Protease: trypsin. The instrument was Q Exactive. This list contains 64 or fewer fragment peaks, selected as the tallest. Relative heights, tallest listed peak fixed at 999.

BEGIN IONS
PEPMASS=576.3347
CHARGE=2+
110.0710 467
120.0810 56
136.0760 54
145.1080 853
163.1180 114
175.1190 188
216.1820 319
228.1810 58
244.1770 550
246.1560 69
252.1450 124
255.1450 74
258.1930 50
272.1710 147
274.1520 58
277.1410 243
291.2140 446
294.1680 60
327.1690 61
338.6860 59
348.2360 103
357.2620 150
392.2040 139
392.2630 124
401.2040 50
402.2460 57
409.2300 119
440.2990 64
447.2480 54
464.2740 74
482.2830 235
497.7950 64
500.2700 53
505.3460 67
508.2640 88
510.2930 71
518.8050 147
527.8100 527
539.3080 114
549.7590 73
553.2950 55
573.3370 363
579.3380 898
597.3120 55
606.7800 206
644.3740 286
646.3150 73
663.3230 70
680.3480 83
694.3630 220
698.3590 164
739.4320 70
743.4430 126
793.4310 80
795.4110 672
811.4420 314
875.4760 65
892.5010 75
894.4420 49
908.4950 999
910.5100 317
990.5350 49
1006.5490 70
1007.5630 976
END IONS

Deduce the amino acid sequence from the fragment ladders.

Precursor at m/z 576.3347 and 2+, hence neutral mass 1150.655 Da.

y ladder (C-terminus first), start = water + proton (19.018):
y2 272.1710: +253.1532 = a gap that may be P + R (this step gives no order)
y3 409.2300: +137.0590 = H
y5 579.3380: +170.1080 = a gap that may be A + V, or G + L/I (this step gives no order)
y6 694.3630: +115.0250 = D
y7 795.4110: +101.0480 = T
y8 908.4950: +113.0840 = L/I
The whole peptide (MH+) lies 243.17 above the last y ion, matching V with the terminal +144.10

b-ion ladder, read starting at the N-terminus, from a single proton (1.007):
b1 244.1770: +243.1697 = V with the terminal +144.10
b2 357.2620: +113.0850 = L/I
b4 573.3370: +216.0750 = a gap that may be D + T, or E + S (this step gives no order)
b5 644.3740: +71.0370 = A
b6 743.4430: +99.0690 = V
Beyond the last b ion, up to the whole peptide (MH+, less water): 390.21 = a gap, left open

These steps get as far as [+144.1021]-VLTDAVH[253.1532], leaving the gaps open. Any L could be I.

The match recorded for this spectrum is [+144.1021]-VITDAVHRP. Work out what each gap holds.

RP weighs 253.154, for the gap of 253.1532.
Calculated mass 1150.658 Da; observed 1150.655 Da.

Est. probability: 0.99
Peak assignments: 908.4950 = y8 | 579.3380 = y5 | 145.1080 = intact tag | 795.4110 = y7 | 244.1770 = b1 | 110.0710 = immonium H | 573.3370 = b4 | 216.1820 = a1 | 644.3740 = b5 | 694.3630 = y6 | 357.2620 = b2 | 272.1710 = y2 | 518.8050 = b8^2 | 392.2040 = y3-17 | 743.4430 = b6 | 409.2300 = y3 | 464.2740 = AVHR internal | 255.1450 = y2-17 | 510.2930 = b8-17^2 | 440.2990 = b3-18 | 294.1680 = HR internal | 401.2040 = ITDA internal